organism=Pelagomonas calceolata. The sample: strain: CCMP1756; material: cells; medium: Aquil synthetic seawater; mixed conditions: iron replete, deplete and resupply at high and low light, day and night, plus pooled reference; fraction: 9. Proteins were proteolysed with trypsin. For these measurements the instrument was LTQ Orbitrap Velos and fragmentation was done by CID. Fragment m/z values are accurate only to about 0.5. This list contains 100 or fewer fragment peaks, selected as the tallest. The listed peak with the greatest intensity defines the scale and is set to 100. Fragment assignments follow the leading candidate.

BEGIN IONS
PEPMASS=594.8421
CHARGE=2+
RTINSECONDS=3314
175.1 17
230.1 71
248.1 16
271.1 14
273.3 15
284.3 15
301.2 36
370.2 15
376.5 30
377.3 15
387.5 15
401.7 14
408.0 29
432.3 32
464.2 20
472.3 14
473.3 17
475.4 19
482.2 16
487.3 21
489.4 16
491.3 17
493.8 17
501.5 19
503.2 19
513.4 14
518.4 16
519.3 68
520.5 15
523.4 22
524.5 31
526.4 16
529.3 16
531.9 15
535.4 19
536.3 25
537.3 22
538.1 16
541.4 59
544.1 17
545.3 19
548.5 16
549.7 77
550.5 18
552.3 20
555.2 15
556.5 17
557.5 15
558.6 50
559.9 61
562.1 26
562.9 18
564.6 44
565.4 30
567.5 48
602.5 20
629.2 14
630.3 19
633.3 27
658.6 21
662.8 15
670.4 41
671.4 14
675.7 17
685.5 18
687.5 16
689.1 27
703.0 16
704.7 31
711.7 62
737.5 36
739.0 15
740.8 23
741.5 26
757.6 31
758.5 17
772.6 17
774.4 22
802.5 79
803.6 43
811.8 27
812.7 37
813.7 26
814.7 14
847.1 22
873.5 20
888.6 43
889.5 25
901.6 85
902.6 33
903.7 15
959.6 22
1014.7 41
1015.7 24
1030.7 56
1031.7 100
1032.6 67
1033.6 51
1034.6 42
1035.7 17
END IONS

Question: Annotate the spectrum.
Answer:
y1 +R: 175.1
y5: 670.4
y6 +S: 757.6
y7 +M: 888.6
b1 +[TMT6plex]-A: 301.2
b2 +M: 432.3
b3 +S: 519.3
b5 +PW: 802.5
b6 +V: 901.6
b7 +L: 1014.7
a1: 273.3
a3: 491.3
b3 iso1: 520.5
y5 iso1: 671.4
y6 iso1: 758.5
b5 iso1: 803.6
y7 iso1: 889.5
b6 iso1: 902.6
b7 iso1: 1015.7

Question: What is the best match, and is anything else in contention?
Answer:
  [TMT6plex]-AMSPWVLR (99%)

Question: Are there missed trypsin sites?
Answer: No, none.

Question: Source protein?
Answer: DNA-directed RNA polymerase subunit (PECAL_4P12840, A0A8J2SW67), residues 1218 to 1225.